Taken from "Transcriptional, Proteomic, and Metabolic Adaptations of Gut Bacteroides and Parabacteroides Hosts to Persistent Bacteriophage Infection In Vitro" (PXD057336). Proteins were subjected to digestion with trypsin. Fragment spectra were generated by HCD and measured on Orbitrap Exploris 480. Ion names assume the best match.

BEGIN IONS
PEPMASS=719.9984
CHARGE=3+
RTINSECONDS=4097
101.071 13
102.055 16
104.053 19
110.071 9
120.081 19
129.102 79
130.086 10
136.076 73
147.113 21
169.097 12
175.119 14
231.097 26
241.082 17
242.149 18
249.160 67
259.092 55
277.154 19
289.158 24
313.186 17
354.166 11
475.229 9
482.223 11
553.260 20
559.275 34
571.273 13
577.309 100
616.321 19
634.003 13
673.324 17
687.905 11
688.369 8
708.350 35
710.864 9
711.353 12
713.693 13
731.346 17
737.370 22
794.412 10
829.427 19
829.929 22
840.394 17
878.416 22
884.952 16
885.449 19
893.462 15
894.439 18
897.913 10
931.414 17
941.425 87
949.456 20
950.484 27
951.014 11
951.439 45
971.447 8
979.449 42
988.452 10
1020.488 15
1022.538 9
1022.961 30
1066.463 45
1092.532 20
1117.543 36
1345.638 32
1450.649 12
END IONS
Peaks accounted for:
y1 +R 175.119
y5 577.309
y5++ 289.158
y6 +M 708.350
y9 +GGE 951.439
y10 +N[+0.9840] 1066.463
y16++ 840.394
y17++ +D 897.913
y18++ +S 941.425
y19++ +Y 1022.961
b2 +LY 277.154
b9 979.449
b10 +I 1092.532
b14 1450.649
a2 249.160
imm E 102.055
imm M 104.053
imm F 120.081
imm Y 136.076
Peptide: LYSDDRGTAIN[+0.9840]GGEMPFTGR
P(correct): 0.99
Mods: deamidation on N11
Formula: C91H140N26O33S
Precursor mass error: -2.9 ppm
Intensity explained: 45%
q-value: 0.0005
Precursor neutral mass: 2156.973 Da
Order taken from the database: D5-A9, G12-E14, P16-G19